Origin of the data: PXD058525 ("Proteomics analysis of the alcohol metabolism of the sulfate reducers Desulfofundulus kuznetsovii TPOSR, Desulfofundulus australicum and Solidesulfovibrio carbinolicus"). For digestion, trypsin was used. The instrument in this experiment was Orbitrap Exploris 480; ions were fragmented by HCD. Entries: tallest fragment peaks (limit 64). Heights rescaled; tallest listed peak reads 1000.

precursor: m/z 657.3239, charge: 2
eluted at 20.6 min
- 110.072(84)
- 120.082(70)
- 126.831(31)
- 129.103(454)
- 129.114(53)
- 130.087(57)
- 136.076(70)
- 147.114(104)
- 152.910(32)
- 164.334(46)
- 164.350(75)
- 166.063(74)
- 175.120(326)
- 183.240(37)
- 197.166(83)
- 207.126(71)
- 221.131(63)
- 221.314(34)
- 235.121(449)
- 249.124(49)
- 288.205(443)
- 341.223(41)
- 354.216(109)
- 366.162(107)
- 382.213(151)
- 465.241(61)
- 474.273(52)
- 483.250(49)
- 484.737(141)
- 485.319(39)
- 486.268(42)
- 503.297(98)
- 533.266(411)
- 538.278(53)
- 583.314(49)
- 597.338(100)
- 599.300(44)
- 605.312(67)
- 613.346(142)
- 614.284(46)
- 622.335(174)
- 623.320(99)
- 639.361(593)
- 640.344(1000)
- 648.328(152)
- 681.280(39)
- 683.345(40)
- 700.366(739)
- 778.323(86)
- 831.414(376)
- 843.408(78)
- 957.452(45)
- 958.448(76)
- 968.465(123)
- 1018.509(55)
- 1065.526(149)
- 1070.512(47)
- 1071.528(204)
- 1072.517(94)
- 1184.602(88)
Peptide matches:
- FTPHMPEADLR - 99%
Modifications: none
Molecular formula: C58H88N16O17S
Calculated monoisotopic mass: 1312.6234 Da
Error: +7.5 ppm
Cleavages seen: 7 of 10
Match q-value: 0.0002
Protein: Pyruvate carboxylase (C3Y92_12890, A0A4P6HN69)
Protein positions: 505-515
Precursor neutral mass: 1312.633 Da
Order not shown by the fragments: F1-T2, P6-E7, A8-D9
Peak identities: {"imm(H)": 110.07, "imm(F)": 120.08, "imm(R)": 129.11, "y1": 175.12, "a2": 221.13, "b2": 249.12, "y2": 288.21, "internal PHM": 366.16, "y4": 474.27, "y8^2": 484.74, "y9^2": 533.27, "b5": 614.28, "precursor-H2O^2": 648.33, "y6-NH3": 683.35, "y6": 700.37, "y7": 831.41, "y8": 968.47, "y9": 1065.53}